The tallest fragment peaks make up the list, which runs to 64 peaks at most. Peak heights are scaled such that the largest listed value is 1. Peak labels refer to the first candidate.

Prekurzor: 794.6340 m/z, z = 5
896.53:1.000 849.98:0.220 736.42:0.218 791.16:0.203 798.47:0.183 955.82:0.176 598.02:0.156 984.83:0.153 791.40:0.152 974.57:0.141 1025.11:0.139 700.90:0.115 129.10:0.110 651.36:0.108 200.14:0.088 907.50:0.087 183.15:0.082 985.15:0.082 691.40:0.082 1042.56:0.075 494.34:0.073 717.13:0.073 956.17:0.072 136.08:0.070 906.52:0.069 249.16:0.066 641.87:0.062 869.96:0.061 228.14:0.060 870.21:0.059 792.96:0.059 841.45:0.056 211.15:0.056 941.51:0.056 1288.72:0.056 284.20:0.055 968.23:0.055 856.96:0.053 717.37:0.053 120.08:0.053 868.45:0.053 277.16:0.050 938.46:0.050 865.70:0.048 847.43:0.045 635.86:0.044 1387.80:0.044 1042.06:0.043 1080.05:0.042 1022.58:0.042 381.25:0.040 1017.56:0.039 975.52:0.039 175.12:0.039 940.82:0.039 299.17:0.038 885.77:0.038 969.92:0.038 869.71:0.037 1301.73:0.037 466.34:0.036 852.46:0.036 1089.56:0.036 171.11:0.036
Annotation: y13 = 1301.73; y13++ = 651.36; y14++ +V = 700.90; y15++ +A = 736.42; y16++ +L = 792.96; y17++ +N = 849.98; y18++ +I = 906.52; y27+++ = 940.82; b2 +IG = 171.11; b3 +L = 284.20; b4 +P = 381.25; b5 +L = 494.34; y1-H2O = 129.10; a5 = 466.34; int(NAI) = 299.17; imm F = 120.08
Interpretation: IGLPLPITGSEATFGKDM[Oxidation]QNAINLAVSQINAKGGVDGKK 90%
Mods: oxidation on M18
Mass error: +7.4 ppm
Intensity explained: 23%
Cleavages seen: 11 of 38
Protein match: Leu/Ile/Val-binding protein family signature (DEACI_1620, A0A8S0XWE0)
Protein positions: 46-84
Precursor neutral mass: 3968.134 Da
Order taken from the database: I1-G2, P6-A12, T13-A21, S27-K39

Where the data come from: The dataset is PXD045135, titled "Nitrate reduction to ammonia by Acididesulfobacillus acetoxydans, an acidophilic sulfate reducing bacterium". Source organism: Acididesulfobacillus acetoxydans. Proteolysis was carried out with trypsin. Recorded with HCD fragmentation (instrument: Orbitrap Exploris 480).